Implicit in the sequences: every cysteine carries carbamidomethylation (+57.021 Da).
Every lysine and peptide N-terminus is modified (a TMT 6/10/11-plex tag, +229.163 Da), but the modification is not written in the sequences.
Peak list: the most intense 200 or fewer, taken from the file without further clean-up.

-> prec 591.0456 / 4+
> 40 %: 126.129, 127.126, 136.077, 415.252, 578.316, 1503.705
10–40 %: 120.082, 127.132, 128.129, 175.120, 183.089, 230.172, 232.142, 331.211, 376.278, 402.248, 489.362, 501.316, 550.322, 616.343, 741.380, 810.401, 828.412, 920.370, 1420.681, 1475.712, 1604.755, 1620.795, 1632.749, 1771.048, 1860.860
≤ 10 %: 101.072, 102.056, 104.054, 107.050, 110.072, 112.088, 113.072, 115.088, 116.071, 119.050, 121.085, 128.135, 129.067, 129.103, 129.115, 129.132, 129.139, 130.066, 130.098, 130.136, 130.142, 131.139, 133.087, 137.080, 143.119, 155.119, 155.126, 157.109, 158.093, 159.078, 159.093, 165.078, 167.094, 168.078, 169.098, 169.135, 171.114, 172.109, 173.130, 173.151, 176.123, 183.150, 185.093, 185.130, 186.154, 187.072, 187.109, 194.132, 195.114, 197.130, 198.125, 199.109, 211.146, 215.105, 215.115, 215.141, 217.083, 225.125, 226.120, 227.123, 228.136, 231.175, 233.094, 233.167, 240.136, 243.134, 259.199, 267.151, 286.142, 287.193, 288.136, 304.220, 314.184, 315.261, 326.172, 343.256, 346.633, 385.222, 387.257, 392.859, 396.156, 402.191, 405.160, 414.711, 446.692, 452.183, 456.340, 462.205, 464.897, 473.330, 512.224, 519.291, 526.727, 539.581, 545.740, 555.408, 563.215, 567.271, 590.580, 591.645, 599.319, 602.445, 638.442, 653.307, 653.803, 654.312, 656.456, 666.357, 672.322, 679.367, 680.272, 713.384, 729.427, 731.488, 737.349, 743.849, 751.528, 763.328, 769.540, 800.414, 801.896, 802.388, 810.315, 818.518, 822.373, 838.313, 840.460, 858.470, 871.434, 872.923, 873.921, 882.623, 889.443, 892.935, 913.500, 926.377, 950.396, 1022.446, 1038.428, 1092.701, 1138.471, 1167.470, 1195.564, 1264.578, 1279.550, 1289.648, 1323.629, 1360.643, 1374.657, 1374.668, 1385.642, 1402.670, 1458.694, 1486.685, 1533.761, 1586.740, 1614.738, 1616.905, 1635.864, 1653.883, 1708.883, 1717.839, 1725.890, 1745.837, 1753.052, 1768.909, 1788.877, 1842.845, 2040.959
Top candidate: GQYYSLPQLGEELDVAVGR + a calcium ion in place of two protons (+37.947 Da) (site open)
Conf.: fairly confident, 90%
Peaks accounted for:
| m/z | ion |
|---|---|
| 101.072 | imm(Q) |
| 102.056 | imm(E) |
| 112.088 | imm(R-NH3) |
| 126.129 | reporter ion |
| 127.126 | reporter ion |
| 127.132 | reporter ion |
| 128.129 | reporter ion |
| 128.135 | reporter ion |
| 129.115 | imm(R) |
| 129.132 | reporter ion |
| 129.139 | reporter ion |
| 130.136 | reporter ion |
| 130.142 | reporter ion |
| 131.139 | reporter ion |
| 136.077 | imm(Y) |
| 137.080 | imm(Y)+i |
| 143.119 | int(LG-CO) |
| 157.109 | y1-H2O |
| 158.093 | y1-NH3 |
| 171.114 | int(LG) |
| 175.120 | y1 |
| 176.123 | y1+i |
| 183.150 | int(LP-CO) |
| 187.109 | int(DV-CO) |
| 198.125 | int(PQ-CO) |
| 211.146 | int(LP) |
| 215.105 | int(DV) |
| 215.115 | y2-NH3 |
| 215.141 | int(EL-CO) |
| 225.125 | int(EL-H2O) |
| 226.120 | int(PQ) |
| 227.123 | int(PQ)+i |
| 228.136 | int(AVG) |
| 230.172 | whole tag |
| 231.175 | whole tag+i |
| 232.142 | y2 |
| 243.134 | int(EL) |
| 259.199 | a1 |
| 286.142 | int(DVA) |
| 287.193 | b1 |
| 314.184 | y3-NH3 |
| 331.211 | y3 |
| 385.222 | y4-NH3 |
| 387.257 | a2 |
| 402.248 | y4 |
| 415.252 | b2 |
| 501.316 | y5 |
| 550.322 | a3 |
| 563.215 | int(PQLGE(ca)) |
| 578.316 | b3 |
| 599.319 | y6-NH3 |
| 616.343 | y6 |
| 653.307 | y12-H2O^2 |
| 653.803 | y12-H2O^2+i |
| 713.384 | a4 |
| 729.427 | y7 |
| 741.380 | b4 |
| 800.414 | a5 |
| 801.896 | y15-H2O^2 |
| 802.388 | y15-NH3^2 |
| 810.401 | b5-H2O |
| 828.412 | b5 |
| 840.460 | y8-H2O |
| 858.470 | y8 |
| 1195.564 | y11 |
| 1323.629 | y12 |
| 1402.670 | y13-H2O |
| 1420.681 | y13 |
| 1475.712 | a11 |
| 1486.685 | b11-NH3 |
| 1503.705 | b11 |
| 1533.761 | y14 |
| 1604.755 | a12 |
| 1614.738 | b12-H2O |
| 1620.795 | y15 |
| 1632.749 | b12 |
| 1717.839 | a13 |
| 1745.837 | b13 |
| 1842.845 | b14-H2O |
| 1860.860 | b14 |

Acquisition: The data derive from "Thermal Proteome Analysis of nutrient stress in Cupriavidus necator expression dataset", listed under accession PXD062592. The sample analysed here came from Cupriavidus necator H16. Conditions of this sample: strain: H16; material: cells. The proteins were cleaved with trypsin. Which instrument? Q Exactive. Fragment peaks have been charge-reduced to 1+ wherever their charge could be determined.